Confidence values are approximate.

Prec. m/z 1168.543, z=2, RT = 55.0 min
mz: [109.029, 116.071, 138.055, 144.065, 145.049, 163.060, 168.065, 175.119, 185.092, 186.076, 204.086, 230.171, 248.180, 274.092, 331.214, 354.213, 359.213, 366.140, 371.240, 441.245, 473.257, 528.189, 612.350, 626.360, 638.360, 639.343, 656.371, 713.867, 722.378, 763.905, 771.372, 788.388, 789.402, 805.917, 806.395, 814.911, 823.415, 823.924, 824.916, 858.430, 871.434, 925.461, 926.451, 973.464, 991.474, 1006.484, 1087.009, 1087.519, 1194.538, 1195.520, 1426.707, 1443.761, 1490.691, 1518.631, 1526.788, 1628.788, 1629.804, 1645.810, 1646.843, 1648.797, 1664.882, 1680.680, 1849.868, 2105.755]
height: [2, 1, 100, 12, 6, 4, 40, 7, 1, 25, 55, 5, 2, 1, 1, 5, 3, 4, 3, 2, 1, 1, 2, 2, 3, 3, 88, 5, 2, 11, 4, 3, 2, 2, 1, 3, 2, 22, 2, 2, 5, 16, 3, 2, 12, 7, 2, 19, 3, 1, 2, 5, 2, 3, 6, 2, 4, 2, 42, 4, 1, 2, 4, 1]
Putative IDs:
  [+229.1629]-EN[+892.3172]ISDPTSPVR 0.90
Calculated mass: 2335.0740 Da | Bond coverage: 6 of 10 | Residues whose order the peaks leave open: S4-D5, P6-S8, P9-V10
Explained peaks: ox HexNAc fragment = 138.055, y6 = 656.371, ox HexNAc = 204.086, Y1 = 1646.843, ox HexNAc-2H2O = 168.065, ox HexNAc-H2O = 186.076, Y1^2 = 823.924, Y4^2 = 1087.519, Y2^2 = 925.461, ox HexNAc fragment = 144.065, y1 = 175.119, Y3^2 = 1006.484, Y0 = 1443.761, tag ion = 230.171, y3-NH3 = 354.213, ox HexHexNAc = 366.140, b5-NH3 = 771.372, y6-NH3 = 639.343, y6-H2O = 638.360, b1 = 359.213, y3 = 371.240, Y0^2 = 722.378, y8 = 858.430, y4-NH3 = 441.245, b2 = 473.257, int. SP = 185.092, ox Hex2HexNAc = 528.189, a1 = 331.214

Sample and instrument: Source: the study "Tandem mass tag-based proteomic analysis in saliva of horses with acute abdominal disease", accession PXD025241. organism=Equus caballus. The study asks how the salivary proteome of horses changes with acute abdominal disease, to find possible biomarkers. Saliva from diseased horses and healthy horses was labelled with TMT 6-plex and run in multiplexed sets, each containing a pooled internal standard. Sample conditions: material: saliva; mixed conditions: acute abdominal disease and healthy horses with pooled internal standard. The digesting enzyme was trypsin. The instrument was Q Exactive Plus.